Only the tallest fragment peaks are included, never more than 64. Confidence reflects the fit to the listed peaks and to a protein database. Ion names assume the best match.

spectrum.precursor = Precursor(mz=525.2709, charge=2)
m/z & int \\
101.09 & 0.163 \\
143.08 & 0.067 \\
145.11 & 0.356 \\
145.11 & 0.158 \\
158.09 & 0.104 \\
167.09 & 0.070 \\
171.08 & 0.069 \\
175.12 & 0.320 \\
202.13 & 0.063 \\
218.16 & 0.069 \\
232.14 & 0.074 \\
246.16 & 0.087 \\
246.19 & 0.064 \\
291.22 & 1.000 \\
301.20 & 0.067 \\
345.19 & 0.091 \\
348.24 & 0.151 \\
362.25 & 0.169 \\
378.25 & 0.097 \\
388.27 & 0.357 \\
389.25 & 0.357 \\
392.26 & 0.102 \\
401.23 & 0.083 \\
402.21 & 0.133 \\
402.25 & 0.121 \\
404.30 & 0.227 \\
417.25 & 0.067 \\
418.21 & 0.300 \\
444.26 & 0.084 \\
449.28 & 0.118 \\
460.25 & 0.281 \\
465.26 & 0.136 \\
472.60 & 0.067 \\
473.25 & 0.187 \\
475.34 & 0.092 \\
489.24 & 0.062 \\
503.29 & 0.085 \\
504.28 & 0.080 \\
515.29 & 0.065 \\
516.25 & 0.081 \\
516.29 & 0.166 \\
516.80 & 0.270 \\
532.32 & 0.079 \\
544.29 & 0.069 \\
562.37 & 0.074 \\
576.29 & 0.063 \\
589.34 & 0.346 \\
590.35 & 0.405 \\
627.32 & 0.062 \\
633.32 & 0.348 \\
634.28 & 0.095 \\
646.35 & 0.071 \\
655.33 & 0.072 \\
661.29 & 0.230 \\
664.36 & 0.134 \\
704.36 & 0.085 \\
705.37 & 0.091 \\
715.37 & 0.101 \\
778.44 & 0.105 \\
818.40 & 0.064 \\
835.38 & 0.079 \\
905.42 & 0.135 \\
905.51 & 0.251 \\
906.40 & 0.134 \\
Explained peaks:
mz,ion
175.12,y1 +R
389.25,y3 +TL
504.28,y4 +D
633.32,y5 +E
704.36,y6 +A
818.40,y7 +N
232.14,b1 +(itraq4)-S
661.29,b5
158.09,y1-NH3
145.11,whole tag
Top candidate: (itraq4)-SNAEDTLR
How sure: 99%
Alternatives: none close
Elemental formula: C39[13C]3H72N13[15N]O17
Calculated monoisotopic mass: 1048.5271 Da
Error: +0.2 ppm
Matched intensity: 20%
Cleavages seen: 6 of 7
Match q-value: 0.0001
Taxon: Homo sapiens
Observed mass: 1048.527 Da

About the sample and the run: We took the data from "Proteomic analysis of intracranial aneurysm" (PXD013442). Sampled organism(s): Homo sapiens. Experimental condition: material: brain vessel tissue; groups in itraq mix: control and three intracranial aneurysm subgroups (pooled). Enzyme: trypsin. MS instrument: LTQ Orbitrap | fragmentation: HCD.